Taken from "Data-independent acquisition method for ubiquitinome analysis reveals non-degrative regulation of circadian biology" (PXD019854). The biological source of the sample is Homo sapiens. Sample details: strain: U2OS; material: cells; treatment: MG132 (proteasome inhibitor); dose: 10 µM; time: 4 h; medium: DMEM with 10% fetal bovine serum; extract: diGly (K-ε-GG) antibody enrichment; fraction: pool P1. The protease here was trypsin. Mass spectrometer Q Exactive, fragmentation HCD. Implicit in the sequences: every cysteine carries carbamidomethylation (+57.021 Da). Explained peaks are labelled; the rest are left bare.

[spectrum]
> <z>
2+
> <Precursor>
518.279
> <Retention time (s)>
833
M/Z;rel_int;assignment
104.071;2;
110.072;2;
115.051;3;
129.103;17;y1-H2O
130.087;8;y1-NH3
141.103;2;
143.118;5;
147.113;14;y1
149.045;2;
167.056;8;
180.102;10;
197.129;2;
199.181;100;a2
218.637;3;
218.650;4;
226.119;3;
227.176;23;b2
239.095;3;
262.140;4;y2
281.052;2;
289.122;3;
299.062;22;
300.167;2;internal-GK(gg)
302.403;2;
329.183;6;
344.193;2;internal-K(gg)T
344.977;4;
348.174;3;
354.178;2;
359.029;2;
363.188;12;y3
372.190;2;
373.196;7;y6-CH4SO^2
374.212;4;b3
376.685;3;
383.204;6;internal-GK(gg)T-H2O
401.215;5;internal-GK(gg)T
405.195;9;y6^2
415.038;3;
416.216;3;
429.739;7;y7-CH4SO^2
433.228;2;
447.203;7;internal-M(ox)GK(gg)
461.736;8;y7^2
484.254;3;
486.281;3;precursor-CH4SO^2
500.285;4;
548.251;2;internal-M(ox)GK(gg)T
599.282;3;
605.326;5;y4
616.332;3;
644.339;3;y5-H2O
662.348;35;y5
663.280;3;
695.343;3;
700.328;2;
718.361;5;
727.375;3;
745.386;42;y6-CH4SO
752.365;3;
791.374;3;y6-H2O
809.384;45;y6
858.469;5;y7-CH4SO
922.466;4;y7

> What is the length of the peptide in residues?
Residue count: 8.

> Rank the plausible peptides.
{"LIM(ox)GK(gg)TDK": "99%"}

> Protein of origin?
Nuclear receptor-interacting protein 3 (NRIP3, Q9NQ35), residues 215 to 222.